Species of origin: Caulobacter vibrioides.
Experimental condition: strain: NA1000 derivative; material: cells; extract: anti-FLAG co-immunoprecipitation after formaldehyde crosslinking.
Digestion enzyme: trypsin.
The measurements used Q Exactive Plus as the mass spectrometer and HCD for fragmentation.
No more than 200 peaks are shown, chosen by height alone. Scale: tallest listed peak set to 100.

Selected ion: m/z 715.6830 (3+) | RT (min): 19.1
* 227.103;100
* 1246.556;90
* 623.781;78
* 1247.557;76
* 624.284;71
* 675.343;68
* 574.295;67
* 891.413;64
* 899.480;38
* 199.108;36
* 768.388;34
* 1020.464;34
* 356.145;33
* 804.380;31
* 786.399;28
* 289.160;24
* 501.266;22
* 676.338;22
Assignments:
289.160,y3
574.295,y6
675.343,y7
804.380,y8
891.413,y9
1020.464,y10
1246.556,y12
623.781,y12^2
501.266,b5
786.399,b8
899.480,b9
768.388,b8-H2O
199.108,int TP
227.103,int PE
356.145,int PEE
624.284,y12^2 M+1
1247.557,y12 M+1
Putative IDs:
1. SPSKTPSTIPEESETGVEGGR 90%
Precursor error: +1.8 ppm
Matched intensity: 98%
Taxon: Caulobacter vibrioides
Measured neutral mass: 2144.027 Da
Residues the ladder does not order: S1-T5, P6-T8, P10-E11, G16-E18, G19-R21